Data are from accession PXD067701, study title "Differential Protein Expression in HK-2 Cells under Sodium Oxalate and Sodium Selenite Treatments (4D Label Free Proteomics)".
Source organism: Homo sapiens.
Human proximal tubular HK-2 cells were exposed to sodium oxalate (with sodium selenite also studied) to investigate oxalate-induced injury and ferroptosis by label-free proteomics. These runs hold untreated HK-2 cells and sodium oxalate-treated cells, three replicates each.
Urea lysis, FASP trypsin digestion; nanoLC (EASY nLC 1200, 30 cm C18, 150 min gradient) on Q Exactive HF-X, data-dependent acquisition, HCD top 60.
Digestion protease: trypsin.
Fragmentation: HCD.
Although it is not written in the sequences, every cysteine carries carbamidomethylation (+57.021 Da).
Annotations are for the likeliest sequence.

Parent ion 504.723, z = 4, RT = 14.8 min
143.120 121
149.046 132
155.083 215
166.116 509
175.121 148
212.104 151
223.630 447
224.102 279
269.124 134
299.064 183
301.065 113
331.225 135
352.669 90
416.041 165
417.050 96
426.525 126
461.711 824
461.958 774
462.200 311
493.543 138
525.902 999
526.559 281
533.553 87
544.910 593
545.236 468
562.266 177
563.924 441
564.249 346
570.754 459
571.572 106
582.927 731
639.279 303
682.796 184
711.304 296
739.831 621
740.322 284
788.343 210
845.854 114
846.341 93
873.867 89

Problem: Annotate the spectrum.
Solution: y1 +R (175.121) | y2 +R (331.225) | y2^2 (166.116) | y3^2 +D (223.630) | y10^2 (570.754) | y11^2 +H (639.279) | y11^3 (426.525) | y12^2 +S (682.796) | y13^2 +G (711.304) | y14^2 +G (739.831) | y14^3 (493.543) | y15^2 +P (788.343) | y15^3 (525.902) | y16^3 +G (544.910) | y17^3 +G (563.924) | y18^3 +G (582.927) | y19^4 +P (461.711) | int(GP) (155.083) | int(GPG) (212.104) | y19^4+i (461.958)

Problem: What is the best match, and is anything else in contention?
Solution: DGPGGGPGGSHMGGNYGDDRR
Conf.: very high